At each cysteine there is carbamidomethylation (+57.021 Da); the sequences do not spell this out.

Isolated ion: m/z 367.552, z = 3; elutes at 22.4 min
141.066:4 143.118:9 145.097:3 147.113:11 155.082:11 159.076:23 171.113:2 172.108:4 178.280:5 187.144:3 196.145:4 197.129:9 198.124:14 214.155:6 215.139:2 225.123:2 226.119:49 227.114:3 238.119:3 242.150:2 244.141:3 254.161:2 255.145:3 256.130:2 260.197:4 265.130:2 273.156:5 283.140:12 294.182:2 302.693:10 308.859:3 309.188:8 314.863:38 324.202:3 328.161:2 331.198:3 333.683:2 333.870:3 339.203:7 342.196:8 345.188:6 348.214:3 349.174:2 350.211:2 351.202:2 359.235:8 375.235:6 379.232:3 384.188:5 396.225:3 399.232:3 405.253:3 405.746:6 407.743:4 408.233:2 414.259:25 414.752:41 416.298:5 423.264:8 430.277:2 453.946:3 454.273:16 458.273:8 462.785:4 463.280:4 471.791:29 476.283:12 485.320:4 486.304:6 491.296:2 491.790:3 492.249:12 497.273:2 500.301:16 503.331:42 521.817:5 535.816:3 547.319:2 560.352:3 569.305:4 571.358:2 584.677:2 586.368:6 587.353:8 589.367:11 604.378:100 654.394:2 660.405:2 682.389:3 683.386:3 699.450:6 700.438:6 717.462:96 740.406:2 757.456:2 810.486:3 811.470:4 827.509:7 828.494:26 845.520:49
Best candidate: TGPQLTSRIK (prob. 0.99)
Mods: none | Explained intensity: 79% | Bond coverage: 9 of 9 | From protein: Protein DENND6A (DENND6A, Q8IWF6) | Location: 489-498 | Protein's organism: Homo sapiens
Peak annotations:
ion	m/z
y1	147.113
y2	260.197
y3	416.298
y4	503.331
y5	604.378
y5++	302.693
y6	717.462
y6++	359.235
y7	845.520
y7++	423.264
y8++	471.791
y8+++	314.863
y9++	500.301
y9+++	333.870
b2	159.076
b3	256.130
b4	384.188
b5	497.273
y4-H2O	485.320
y4-NH3	486.304
y5-H2O	586.368
y5-NH3	587.353
y5-NH3++	294.182
y6-H2O	699.450
y6-NH3	700.438
y7-H2O	827.509
y7-NH3	828.494
y7-H2O++	414.259
y7-NH3++	414.752
y8-H2O++	462.785
y8-NH3++	463.280
y9-H2O++	491.296
y9-NH3++	491.790
b2-H2O	141.066
b3-H2O	238.119
internal GP	155.082
internal LT-CO	187.144
internal LT-H2O	197.129
internal PQ-CO	198.124
internal QL-CO	214.155
internal LT	215.139
internal PQ	226.119
internal QL	242.150
internal SR	244.141
internal GPQ	283.140
internal PQL	339.203
internal TSR	345.188
internal GPQL	396.225
internal LTSR	458.273
internal PQLTSR	683.386

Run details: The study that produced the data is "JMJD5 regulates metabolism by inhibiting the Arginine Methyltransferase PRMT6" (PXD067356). Species listed for the study: Homo sapiens and Mus musculus. Sample details: genotype: JMJD5 catalytically dead mutant. Protein digestion was performed with trypsin. Fragmentation: HCD; instrument: Orbitrap Fusion Lumos.